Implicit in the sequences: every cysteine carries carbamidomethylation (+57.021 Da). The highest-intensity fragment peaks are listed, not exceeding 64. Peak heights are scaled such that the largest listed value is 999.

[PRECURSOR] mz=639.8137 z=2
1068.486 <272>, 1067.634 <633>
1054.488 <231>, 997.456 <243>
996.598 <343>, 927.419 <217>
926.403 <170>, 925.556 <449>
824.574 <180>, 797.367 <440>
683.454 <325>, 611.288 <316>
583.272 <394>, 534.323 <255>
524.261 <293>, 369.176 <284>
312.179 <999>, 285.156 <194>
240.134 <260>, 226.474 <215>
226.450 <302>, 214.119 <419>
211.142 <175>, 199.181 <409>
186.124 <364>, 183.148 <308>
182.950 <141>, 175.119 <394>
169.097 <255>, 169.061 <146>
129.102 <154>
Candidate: LPAAEWSPDHR (confidence 0.99)
PTMs: none
Chemical formula: C57H83N17O17
Monoisotopic mass: 1277.6153 Da
Mass error: -1.9 ppm
Share of listed intensity explained: 49%
Bond coverage: 9 of 10
Neutral mass: 1277.613 Da
Residues whose order the peaks leave open: P8-D9
Annotated peaks: y1 175.119 | y2 312.179 | y4 524.261 | y5 611.288 | y6 797.367 | y7 926.403 | y8 997.456 | y9 1068.486 | y10++ 583.272 | b2 211.142 | a2 183.148 | int(PA) 169.097 | int(PAA) 240.134 | int(PAAE) 369.176

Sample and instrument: Experimental condition: organism: Mycobacterium smegmatis; material: cell lysate immunoprecipitate; treatment: anti-FLAG pull-down; time: 12 h growth. Proteins were digested with trypsin. The fragmentation method was HCD, and the measurements were made on orbitrap.